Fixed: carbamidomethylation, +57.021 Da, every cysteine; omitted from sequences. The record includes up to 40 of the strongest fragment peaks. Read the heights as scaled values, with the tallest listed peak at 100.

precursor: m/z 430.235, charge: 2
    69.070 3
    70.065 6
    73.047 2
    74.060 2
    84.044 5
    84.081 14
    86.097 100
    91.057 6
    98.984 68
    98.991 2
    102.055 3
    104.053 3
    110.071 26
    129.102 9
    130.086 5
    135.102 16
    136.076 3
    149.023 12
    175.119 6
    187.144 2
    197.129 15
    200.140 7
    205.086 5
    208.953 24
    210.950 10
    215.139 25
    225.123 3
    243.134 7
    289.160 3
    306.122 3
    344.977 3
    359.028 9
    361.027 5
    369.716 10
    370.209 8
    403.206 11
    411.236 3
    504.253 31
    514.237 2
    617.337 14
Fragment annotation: 86.097 imm(L/I) | 504.253 y4 | 215.139 a2 | 617.337 y5 | 403.206 y3 | 243.134 b2 | 175.119 y1 | 84.044 imm(E-H2O) | 102.055 a1 | 225.123 b2-H2O | 289.160 y2 | 74.060 imm(T)
Putative peptide: ELLTNNR [0.98]
Elemental formula: C35H62N12O13 | Calculated monoisotopic mass: 858.4559 Da | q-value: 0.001 | Precursor neutral mass: 858.455 Da

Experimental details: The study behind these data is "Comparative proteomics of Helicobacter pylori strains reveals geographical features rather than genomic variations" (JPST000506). The sample: organism: Helicobacter pylori. The protease used was trypsin.